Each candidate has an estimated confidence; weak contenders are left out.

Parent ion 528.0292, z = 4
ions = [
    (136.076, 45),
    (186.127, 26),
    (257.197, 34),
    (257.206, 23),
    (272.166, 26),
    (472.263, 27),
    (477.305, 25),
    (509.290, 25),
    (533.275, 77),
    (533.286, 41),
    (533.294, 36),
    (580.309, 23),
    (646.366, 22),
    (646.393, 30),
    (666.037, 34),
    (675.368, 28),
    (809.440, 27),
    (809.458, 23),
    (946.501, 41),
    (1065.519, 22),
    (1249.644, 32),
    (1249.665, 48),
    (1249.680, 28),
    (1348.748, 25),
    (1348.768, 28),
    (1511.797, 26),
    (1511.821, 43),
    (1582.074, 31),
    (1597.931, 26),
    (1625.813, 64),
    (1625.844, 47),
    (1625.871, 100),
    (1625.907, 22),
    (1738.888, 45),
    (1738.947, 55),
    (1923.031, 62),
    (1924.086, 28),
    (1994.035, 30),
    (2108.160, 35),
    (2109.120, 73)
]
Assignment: NAGKINYVFRHYIFNPR
Confidence: probable
Mods: none
Explained intensity: 37%
Cleavages seen: 11 of 16
Source protein: UDP-glucose:glycoprotein glucosyltransferase 1 (UGGT1, Q9NYU2)
Position in protein: 219-235
Species: Homo sapiens
Observed mass: 2108.088 Da
Peak annotations: {"272.166": "y2", "533.286": "y4", "646.366": "y5", "809.440": "y6", "946.501": "y7", "1249.665": "y9", "1348.748": "y10", "1511.797": "y11", "1625.844": "y12", "1738.947": "y13", "580.309": "y13+++", "1924.086": "y15", "2109.120": "p", "472.263": "int(IFNP)", "136.076": "Y immonium"}

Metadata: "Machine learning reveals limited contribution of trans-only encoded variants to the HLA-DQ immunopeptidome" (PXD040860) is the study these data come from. Sample from Homo sapiens. Sample conditions: run type: fraction series; strain: IHW09060; material: HLA-homozygous B lymphoblastoid cells; medium: RPMI with 15% fetal bovine serum and sodium pyruvate; extract: HLA-DQ-bound peptides (SPVL3 antibody affinity eluate); fraction: RP-HPLC fraction 23. Protease treatment was omitted before the peptides were measured. Source instrument: TripleTOF 5600.